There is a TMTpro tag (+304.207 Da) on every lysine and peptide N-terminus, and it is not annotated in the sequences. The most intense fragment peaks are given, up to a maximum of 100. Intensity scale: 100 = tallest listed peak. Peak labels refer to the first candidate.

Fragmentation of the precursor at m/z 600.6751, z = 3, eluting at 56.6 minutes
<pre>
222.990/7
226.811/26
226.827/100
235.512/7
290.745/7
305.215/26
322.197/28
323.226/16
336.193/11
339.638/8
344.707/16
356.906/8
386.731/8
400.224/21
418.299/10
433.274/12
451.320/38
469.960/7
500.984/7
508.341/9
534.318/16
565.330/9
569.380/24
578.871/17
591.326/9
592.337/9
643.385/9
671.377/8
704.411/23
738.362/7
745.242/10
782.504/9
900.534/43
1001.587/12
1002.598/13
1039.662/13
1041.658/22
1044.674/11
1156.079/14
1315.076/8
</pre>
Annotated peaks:
* 591.326 = y5
* 704.411 = y6 +I
* 900.534 = y8 +PV
* 1001.587 = y9 +T
* 565.330 = y10^2+ +Q
* 433.274 = b1 +Q
* 534.318 = b2 +T
* 671.377 = b3 +H
* 336.193 = b3^2+
* 400.224 = b4^2+ +Q
* 643.385 = a3
* 305.215 = cleaved tag
* 1002.598 = y9 isotope
Candidate sequences:
1. QTHQTPVIMLTAR, probability 0.99
Mods: only the fixed ones
Monoisotopic mass: 1799.0048 Da
Error: -0.8 ppm
Backbone bonds with an ion: 7 of 12
Measured neutral mass: 1799.003 Da
Residues whose order the peaks leave open: P6-V7, M9-R13

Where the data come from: Proteins were subjected to digestion with trypsin. Note that the instrument was Orbitrap Fusion Lumos.